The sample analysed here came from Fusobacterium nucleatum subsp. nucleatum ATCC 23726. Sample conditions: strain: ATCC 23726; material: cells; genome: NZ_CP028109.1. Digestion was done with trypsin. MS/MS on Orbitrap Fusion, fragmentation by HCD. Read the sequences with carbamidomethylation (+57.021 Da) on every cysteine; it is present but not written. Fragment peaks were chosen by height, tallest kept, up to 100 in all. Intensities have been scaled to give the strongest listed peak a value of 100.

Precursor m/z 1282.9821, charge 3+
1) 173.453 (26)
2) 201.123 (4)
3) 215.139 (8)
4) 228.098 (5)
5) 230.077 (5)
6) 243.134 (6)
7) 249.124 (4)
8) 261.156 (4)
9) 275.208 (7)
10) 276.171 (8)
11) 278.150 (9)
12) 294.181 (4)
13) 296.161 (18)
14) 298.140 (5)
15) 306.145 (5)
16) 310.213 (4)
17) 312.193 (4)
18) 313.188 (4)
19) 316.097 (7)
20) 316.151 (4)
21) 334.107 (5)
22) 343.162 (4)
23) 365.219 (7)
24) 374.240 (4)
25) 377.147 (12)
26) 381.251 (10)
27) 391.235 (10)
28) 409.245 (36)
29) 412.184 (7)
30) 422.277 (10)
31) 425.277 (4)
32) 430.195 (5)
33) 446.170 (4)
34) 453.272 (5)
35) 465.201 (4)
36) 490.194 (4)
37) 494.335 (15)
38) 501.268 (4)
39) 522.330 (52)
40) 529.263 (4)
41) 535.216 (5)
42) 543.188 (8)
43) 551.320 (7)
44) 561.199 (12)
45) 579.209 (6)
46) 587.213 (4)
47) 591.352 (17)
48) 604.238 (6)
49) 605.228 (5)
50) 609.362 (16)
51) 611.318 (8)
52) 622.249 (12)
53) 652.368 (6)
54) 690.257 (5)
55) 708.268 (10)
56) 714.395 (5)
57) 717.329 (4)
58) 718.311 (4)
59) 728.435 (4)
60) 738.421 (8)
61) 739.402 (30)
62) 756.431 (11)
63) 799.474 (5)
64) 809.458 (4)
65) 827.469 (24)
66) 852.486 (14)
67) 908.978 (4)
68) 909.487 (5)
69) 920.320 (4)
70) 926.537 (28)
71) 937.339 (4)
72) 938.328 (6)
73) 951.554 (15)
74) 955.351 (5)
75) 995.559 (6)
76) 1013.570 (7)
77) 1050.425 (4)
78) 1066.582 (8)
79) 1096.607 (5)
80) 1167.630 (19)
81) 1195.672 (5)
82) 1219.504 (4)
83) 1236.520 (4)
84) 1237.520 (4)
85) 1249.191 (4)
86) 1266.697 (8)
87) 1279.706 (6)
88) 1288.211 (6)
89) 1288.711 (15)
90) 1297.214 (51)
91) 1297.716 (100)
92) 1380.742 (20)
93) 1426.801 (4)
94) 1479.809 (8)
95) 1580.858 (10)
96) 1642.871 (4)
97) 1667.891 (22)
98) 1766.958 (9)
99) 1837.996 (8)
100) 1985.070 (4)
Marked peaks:
275.208,y2
422.277,y3
551.320,y4
652.368,y5
739.402,y6
852.486,y7
951.554,y8
1066.582,y9
1167.630,y10
1266.697,y11
1380.742,y12
1479.809,y13
1580.858,y14
1667.891,y15
1766.958,y16
1837.996,y17
1985.070,y18
1297.214,y24 2+
334.107,b3
579.209,b6
955.351,b9
1288.211,y24-H2O 2+
1288.711,y24-NH3 2+
316.097,b3-H2O
561.199,b6-H2O
708.268,b7-H2O
937.339,b9-H2O
938.328,b9-NH3
1050.425,b10-H2O
1236.520,b12-H2O
278.150,internal-PPT-H2O
294.181,internal-VPP
296.161,internal-PPT
298.140,internal-DIS-H2O
306.145,internal-GTF
312.193,internal-PTL
313.188,internal-VNV
316.151,internal-DIS
343.162,internal-NDI
377.147,internal-FND
409.245,internal-PPTL
425.277,internal-PTLI
430.195,internal-NDIS
465.201,internal-STEF
522.330,internal-PPTLI
609.362,internal-PPTLIS
1237.520,b12-H2O 13C
1297.716,y24 2+ 13C
Best hit: DSMSGTFNDISVPPTLISFAVSTVNVTDVISTEFKK
Confidence: 0.99
Calculated mass: 3845.9285 Da; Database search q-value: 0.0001; Organism: Fusobacterium nucleatum; Neutral mass: 3845.924 Da